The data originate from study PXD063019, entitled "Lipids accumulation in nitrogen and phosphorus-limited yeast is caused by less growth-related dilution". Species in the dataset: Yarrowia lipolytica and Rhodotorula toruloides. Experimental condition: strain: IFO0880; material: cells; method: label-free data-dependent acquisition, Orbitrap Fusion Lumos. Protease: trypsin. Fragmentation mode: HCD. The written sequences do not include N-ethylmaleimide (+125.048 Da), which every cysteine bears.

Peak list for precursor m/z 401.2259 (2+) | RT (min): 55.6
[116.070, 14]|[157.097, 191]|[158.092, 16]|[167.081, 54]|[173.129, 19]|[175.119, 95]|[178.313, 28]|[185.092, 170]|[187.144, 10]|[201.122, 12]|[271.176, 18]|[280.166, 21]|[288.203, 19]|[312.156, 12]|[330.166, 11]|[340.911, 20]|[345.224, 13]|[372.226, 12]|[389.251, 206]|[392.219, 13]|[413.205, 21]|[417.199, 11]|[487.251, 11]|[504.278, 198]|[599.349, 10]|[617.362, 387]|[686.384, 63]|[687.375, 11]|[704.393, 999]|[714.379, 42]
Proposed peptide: PSLDTLR
Conf.: 95%
Close rivals: PSIDTLR (5%)
Mass alone cannot separate the I and L versions.
Formula: C34H60N10O12
Theoretical neutral mass: 800.4392 Da
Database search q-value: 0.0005
Ion assignments (top candidate): y1 175.119, y2 288.203, y3 389.251, y4 504.278, y5 617.362, y6 704.393, b2 185.092, b4 413.205, y1-NH3 158.092, y2-NH3 271.176, y3-NH3 372.226, y4-NH3 487.251, y5-H2O 599.349, y6-H2O 686.384, b2-H2O 167.081, b3-H2O 280.166, a2 157.097, precursor-H2O 2+ 392.219, internal-SL-CO 173.129, internal-SL 201.122, internal-LDT-H2O 312.156, internal-LDT 330.166, internal-SLDT 417.199